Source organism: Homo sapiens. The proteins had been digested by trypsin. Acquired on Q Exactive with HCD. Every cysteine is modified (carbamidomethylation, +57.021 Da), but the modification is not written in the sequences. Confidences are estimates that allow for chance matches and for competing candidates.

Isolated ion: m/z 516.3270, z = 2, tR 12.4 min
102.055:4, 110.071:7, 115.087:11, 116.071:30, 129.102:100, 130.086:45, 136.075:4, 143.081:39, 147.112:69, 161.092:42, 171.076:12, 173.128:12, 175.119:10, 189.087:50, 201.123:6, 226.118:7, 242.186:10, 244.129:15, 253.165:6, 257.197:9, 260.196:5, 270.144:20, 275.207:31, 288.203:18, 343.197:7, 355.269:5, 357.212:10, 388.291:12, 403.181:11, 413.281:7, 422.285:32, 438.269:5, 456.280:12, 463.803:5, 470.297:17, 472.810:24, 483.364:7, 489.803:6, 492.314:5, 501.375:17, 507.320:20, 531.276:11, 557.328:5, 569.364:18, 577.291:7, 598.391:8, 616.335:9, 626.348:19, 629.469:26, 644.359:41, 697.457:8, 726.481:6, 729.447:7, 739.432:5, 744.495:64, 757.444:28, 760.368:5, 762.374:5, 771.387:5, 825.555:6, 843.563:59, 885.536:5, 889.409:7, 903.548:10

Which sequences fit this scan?
STVDKLIKK (confident)

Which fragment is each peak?
129.102 y1-H2O, 130.086 y1-NH3, 147.112 y1, 161.092 a2, 171.076 b2-H2O, 173.128 int. TV-CO, 189.087 b2, 201.123 int. TV, 242.186 int. KL, 244.129 int. DK, 257.197 y2-H2O, 270.144 b3-H2O, 275.207 y2, 343.197 int. VDK, 355.269 int. KLI, 357.212 int. DKL, 388.291 y3, 403.181 b4, 413.281 y7-H2O 2+, 422.285 y7 2+, 456.280 int. VDKL, 463.803 y8-H2O 2+, 470.297 int. DKLI, 472.810 y8 2+, 483.364 y4-H2O, 501.375 y4, 507.320 precursor-H2O 2+, 531.276 b5, 626.348 b6-H2O, 629.469 y5, 644.359 b6, 726.481 y6-H2O, 729.447 a7, 739.432 b7-H2O, 744.495 y6, 757.444 b7, 825.555 y7-H2O, 843.563 y7, 885.536 b8

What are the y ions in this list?
y1, y2, y3, y4, y5, y6, y7 and y8.

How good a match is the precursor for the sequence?
The deviation from the calculated m/z of 516.3266 is +0.8 ppm.

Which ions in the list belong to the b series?
b2, b4, b5, b6, b7 and b8.

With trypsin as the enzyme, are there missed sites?
missed=2; after K5 and K8.